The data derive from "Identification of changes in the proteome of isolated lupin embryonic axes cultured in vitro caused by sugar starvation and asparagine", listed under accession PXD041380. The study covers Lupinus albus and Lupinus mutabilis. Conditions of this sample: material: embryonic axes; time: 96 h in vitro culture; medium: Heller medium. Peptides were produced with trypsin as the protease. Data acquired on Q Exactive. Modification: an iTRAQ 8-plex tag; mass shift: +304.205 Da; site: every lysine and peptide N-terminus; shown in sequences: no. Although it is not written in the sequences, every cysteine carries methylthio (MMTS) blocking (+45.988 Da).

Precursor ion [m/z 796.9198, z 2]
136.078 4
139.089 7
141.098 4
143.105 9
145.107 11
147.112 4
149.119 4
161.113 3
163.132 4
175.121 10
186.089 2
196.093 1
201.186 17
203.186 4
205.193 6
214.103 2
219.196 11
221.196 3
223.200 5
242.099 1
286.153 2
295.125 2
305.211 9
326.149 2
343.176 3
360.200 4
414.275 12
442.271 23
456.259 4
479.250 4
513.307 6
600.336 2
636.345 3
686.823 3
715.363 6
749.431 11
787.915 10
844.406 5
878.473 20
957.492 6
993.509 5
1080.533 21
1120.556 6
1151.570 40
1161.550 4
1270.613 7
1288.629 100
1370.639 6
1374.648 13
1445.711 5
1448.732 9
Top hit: HASDELYLGQR [leaning, 65%]; alternatively HASDEIYLGQR [doubtful, 30%]
The sequence fits with Ile and with Leu.
Observed mass: 1591.825 Da
Marked peaks (top candidate): imm. Y (136.078), y1+ (175.121), y2-NH3+ (286.153), intact tag (305.211), y3-NH3+ (343.176), y3+ (360.200), a1+ (414.275), b1+ (442.271), y4-NH3+ (456.259), b6++ (479.250), b2+ (513.307), b3+ (600.336), y5+ (636.345), b4+ (715.363), y6+ (749.431), prec-H2O++ (787.915), b5+ (844.406), y7+ (878.473), b6+ (957.492), y8+ (993.509), y9+ (1080.533), b7+ (1120.556), y10+ (1151.570)